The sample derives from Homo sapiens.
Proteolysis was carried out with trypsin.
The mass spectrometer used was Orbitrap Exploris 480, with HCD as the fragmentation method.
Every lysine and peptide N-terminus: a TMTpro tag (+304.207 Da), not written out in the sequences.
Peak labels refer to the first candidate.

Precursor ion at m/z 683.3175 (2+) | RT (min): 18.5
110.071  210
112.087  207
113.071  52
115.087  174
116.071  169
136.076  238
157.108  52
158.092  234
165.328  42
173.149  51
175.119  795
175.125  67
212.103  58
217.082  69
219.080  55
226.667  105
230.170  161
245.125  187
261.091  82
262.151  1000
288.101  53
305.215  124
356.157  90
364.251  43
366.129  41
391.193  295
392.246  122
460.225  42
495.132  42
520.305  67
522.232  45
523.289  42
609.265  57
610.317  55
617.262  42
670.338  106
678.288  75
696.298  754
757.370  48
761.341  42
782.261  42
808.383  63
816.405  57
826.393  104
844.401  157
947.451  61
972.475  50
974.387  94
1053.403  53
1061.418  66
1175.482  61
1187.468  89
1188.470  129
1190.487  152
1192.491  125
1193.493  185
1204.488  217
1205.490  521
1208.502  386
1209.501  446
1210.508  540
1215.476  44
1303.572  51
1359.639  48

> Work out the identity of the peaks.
{"y1": 175.119, "y2": 262.151, "y3": 391.193, "y4": 522.232, "y5": 609.265, "y6": 696.298, "y8": 974.387, "b1": 392.246, "b3": 670.338, "b4": 757.370, "b5": 844.401, "y1-H2O": 157.108, "y1-NH3": 158.092, "y2-NH3": 245.125, "y6-H2O": 678.288, "b5-H2O": 826.393, "a1": 364.251, "a5": 816.405, "internal ES": 217.082, "internal SM": 219.080, "internal ME": 261.091, "internal YDS": 366.129, "immonium R-NH3": 112.087, "immonium Y": 136.076, "tag ion": 305.215}

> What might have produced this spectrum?
SYDSSMESR [0.99]

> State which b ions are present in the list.
b1, b3, b4 and b5.

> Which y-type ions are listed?
y1, y2, y3, y4, y5, y6 and y8.

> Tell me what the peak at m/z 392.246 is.
m/z 392.246: b1, the first residue (S), charge 1+.

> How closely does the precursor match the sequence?
The computed m/z is 683.3174; the error is therefore +0.1 ppm.